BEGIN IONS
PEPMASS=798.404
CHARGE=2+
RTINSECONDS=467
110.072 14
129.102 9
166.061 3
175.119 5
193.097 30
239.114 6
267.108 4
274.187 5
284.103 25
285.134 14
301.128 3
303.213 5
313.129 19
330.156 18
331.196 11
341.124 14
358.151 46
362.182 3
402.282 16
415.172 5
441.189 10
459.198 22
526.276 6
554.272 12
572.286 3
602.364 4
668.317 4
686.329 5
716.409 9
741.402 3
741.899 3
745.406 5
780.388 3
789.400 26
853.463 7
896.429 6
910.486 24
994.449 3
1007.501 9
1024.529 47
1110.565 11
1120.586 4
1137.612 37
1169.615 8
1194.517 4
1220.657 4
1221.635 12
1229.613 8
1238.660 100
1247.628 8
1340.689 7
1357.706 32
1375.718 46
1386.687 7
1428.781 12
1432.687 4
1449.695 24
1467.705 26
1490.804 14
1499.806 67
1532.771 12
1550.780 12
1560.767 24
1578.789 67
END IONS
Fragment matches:
110.072: immonium H
129.102: y(1)-H2O
193.097: a(1)
239.114: internal HT
303.213: y(2)
330.156: a(2)
358.151: b(2)
402.282: y(3)
441.189: b(3)-H2O
459.198: b(3)
554.272: b(4)-H2O
572.286: b(4)
602.364: y(5)
668.317: b(5)-H2O
686.329: b(5)
716.409: y(6)
789.400: precursor-H2O(2+)
853.463: y(7)
910.486: y(8)
994.449: b(8)
1007.501: y(9)-NH3
1024.529: y(9)
1120.586: y(10)-NH3
1137.612: y(10)
1194.517: b(10)
1220.657: y(11)-H2O
1221.635: y(11)-NH3
1238.660: y(11)
1357.706: y(12)-H2O
1375.718: y(12)
1449.695: b(12)
Best match: [+57.0215]-YHTINGHNAEVRK (confidence 0.75); else YH[+57.0215]TINGHNAEVRK (confidence 0.05); else another sequence or form (confidence 0.20)
Positional isomers that this scan does not fully resolve.
Organism: Homo sapiens; Measured neutral mass: 1594.793 Da

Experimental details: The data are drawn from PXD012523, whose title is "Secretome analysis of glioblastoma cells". Species sampled: Homo sapiens. Conditions of this sample: strain: LN308 glioblastoma cell line; material: conditioned medium (secretome); medium: serum-free DMEM; extract: ethanol-precipitated proteins, tryptic digest. Proteins were proteolysed with trypsin. The instrument in this experiment was Q Exactive.